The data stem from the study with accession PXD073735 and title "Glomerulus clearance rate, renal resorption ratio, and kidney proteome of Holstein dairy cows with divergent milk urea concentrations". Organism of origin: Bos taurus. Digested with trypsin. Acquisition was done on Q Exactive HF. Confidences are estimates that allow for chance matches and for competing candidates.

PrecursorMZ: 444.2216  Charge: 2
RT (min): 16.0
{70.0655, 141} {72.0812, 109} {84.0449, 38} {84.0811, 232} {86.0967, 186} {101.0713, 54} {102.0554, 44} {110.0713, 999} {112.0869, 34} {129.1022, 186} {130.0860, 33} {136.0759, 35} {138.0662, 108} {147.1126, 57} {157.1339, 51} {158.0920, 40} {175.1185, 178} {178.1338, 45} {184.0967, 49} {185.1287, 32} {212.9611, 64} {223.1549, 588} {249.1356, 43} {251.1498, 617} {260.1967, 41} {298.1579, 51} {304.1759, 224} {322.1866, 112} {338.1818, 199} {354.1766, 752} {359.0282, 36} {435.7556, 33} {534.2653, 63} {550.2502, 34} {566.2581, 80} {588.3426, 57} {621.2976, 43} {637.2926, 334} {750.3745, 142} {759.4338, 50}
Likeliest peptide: HLAP(ox)DYR
Certainty: low, 50%
Precursor neutral mass: 886.429 Da
Fragment assignments:
70.0655 → imm(P)
86.0967 → imm(L/I)
110.0713 → imm(H)
112.0869 → imm(R-NH3)
136.0759 → imm(Y)
157.1339 → internal LA-CO
158.0920 → y(1)-NH3
175.1185 → y(1)
185.1287 → internal LA
223.1549 → a(2)
251.1498 → b(2)
304.1759 → b(3)-H2O
322.1866 → b(3)
338.1818 → y(2)
566.2581 → y(4)
637.2926 → y(5)
750.3745 → y(6)